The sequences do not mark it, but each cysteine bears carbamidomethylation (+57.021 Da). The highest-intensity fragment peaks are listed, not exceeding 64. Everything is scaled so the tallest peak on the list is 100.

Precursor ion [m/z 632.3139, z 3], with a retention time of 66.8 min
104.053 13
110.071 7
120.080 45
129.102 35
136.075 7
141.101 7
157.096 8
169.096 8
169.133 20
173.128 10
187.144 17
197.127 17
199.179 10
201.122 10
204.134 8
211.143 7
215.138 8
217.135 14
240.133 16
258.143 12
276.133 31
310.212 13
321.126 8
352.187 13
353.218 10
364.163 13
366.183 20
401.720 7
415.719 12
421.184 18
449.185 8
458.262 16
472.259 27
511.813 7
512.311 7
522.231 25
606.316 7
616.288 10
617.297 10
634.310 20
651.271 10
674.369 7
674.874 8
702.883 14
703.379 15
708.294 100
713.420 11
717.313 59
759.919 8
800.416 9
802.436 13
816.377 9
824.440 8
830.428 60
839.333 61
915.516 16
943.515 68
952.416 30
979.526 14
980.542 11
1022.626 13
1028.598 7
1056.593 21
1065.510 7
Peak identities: 204.134 y2, 364.163 y3, 421.184 y4, 522.231 y5, 651.271 y6, 708.294 y7, 839.333 y8, 952.416 y9, 1065.510 y10, 634.310 b5, 366.183 b6++, 830.428 b7, 415.719 b7++, 943.515 b8, 472.259 b8++, 1056.593 b9, 129.102 y1-H2O, 606.316 a5, 802.436 a7, 915.516 a8, 1028.598 a9, 169.133 int. PV-CO, 197.127 int. PV, 211.143 int. IP, 310.212 int. IPV, 104.053 imm M, 120.080 imm F
Suggested sequence: FRCGIPVIIMGETGCGK
Conf.: very strong, 99%
PTMs: only the fixed ones; Elemental formula: C81H135N23O23S3; Calculated monoisotopic mass: 1893.9263 Da; Precursor mass error: -3.4 ppm; Share of listed intensity explained: 61%; Protein: E3 ubiquitin-protein ligase RNF213 (RNF213, Q63HN8); Protein positions: 2410-2426; Organism: Homo sapiens; Observed mass: 1893.920 Da; Residues the ladder does not order: F1-I5, G16-K17

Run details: Organism of origin: Homo sapiens. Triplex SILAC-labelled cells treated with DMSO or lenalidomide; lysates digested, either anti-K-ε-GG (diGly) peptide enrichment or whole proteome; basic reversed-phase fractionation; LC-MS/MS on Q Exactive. For digestion, trypsin was used. Precursors were fragmented using HCD.